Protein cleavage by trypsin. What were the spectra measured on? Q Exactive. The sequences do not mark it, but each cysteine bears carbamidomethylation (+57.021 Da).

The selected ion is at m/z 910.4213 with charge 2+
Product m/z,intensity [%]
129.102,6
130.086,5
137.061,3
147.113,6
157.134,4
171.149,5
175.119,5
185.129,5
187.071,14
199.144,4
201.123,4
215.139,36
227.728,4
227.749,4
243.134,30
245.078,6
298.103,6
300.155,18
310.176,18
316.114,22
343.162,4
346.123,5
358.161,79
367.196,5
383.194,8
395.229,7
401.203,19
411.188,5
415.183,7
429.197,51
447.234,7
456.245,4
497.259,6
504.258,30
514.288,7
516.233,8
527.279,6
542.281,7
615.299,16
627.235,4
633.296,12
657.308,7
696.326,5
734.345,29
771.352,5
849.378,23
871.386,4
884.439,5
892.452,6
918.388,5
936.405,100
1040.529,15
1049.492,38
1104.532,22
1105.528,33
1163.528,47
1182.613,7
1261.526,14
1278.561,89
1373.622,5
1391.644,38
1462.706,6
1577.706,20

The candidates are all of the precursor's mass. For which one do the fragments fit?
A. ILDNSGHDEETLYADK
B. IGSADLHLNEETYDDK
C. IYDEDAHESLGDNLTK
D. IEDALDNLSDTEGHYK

Answer: D (IEDALDNLSDTEGHYK). In terms of matched b and y ions, the counts are 2 for A, 1 for B, 1 for C and 22 for D.

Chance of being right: 0.99
Annotated peaks:
| m/z | ion |
|---|---|
| 129.10 | y1-H2O |
| 130.09 | y1-NH3 |
| 147.11 | y1 |
| 157.13 | int(AL-CO) |
| 185.13 | int(AL) |
| 187.07 | int(DA) |
| 201.12 | int(LS) |
| 215.14 | a2 |
| 243.13 | b2 |
| 245.08 | int(ED) |
| 298.10 | int(EDA-H2O) |
| 300.16 | int(DAL) |
| 310.18 | y2 |
| 316.11 | int(EDA) |
| 343.16 | int(LDN) |
| 346.12 | int(DTE) |
| 358.16 | b3 |
| 401.20 | a4 |
| 411.19 | b4-H2O |
| 415.18 | int(DALD) |
| 429.20 | b4 |
| 447.23 | y3 |
| 456.25 | int(LDNL) |
| 504.26 | y4 |
| 514.29 | a5 |
| 542.28 | b5 |
| 633.30 | y5 |
| 657.31 | b6 |
| 696.33 | y12 2+ |
| 734.35 | y6 |
| 771.35 | b7 |
| 849.38 | y7 |
| 884.44 | b8 |
| 918.39 | y8-H2O |
| 936.41 | y8 |
| 1049.49 | y9 |
| 1163.53 | y10 |
| 1261.53 | y11-NH3 |
| 1278.56 | y11 |
| 1373.62 | b13 |
| 1391.64 | y12 |
| 1577.71 | y14 |